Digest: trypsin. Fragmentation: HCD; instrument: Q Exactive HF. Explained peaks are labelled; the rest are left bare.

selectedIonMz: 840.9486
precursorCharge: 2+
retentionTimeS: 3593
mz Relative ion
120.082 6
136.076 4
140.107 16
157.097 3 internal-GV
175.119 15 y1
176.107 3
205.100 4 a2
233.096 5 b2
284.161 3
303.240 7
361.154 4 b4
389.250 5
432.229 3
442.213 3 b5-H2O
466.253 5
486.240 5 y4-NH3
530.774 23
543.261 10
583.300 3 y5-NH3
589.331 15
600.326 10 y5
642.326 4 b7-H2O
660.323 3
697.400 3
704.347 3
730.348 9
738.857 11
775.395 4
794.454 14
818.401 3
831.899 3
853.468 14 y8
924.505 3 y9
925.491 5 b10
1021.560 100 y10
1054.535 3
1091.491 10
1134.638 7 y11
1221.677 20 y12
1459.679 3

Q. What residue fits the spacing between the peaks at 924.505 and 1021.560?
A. It works out to 97.055, which fits proline (P) (residue mass 97.053).

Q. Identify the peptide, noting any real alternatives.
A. TMAGVSLPAPGVPAWAR
Reliability: very strong

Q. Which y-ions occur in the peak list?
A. y1, y5, y8, y9, y10, y11 and y12.

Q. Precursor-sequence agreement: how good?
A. Theoretical m/z = 840.9481, thus error = +0.5 ppm.

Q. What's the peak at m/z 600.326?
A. m/z 600.326 is due to y5, that is, the last 5 residues (PAWAR), charge 1+.

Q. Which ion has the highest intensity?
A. The signal at m/z 1021.560 corresponds to y10, namely the last 10 residues (PAPGVPAWAR), charge 1+.